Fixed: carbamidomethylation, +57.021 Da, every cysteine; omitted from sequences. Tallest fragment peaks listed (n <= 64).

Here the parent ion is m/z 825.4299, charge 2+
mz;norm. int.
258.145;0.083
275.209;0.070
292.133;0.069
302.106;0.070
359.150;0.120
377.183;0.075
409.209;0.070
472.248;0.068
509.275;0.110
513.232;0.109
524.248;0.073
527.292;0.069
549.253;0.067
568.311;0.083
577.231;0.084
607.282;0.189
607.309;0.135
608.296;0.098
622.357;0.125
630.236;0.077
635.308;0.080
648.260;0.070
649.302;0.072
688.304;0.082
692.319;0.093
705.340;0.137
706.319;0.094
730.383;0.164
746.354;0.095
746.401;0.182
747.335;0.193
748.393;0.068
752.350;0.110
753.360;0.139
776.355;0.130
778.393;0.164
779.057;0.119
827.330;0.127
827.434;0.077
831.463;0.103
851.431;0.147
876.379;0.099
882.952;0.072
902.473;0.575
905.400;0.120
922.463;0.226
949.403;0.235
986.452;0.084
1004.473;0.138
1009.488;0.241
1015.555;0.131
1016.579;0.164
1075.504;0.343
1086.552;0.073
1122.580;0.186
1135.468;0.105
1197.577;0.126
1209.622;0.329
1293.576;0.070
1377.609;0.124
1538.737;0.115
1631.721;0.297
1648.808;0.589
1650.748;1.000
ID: SAPIASLSAVEVDYAR picked at isotope +1, probability 85%
Formula: C72H117N19O25
Calculated mass: 1647.8468 Da
Neutral mass: 1648.845 Da (M+1 peak)
Stretches of unproven order: S1-A5, E11-V12, D13-R16
Assignments:
- 1209.622: y11
- 1009.488: y9
- 922.463: y8
- 1122.580: y10
- 851.431: y7
- 753.360: y6 isotope
- 622.357: b7-H2O
- 509.275: b6-H2O
- 752.350: y6
- 524.248: y4
- 527.292: b6

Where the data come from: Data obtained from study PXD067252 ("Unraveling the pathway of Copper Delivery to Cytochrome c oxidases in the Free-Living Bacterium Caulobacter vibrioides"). Taxonomy: Caulobacter vibrioides NA1000. Sample conditions: strain: NA1000; material: whole cells. Digestion protease: trypsin. The spectra were recorded on timsTOF Pro.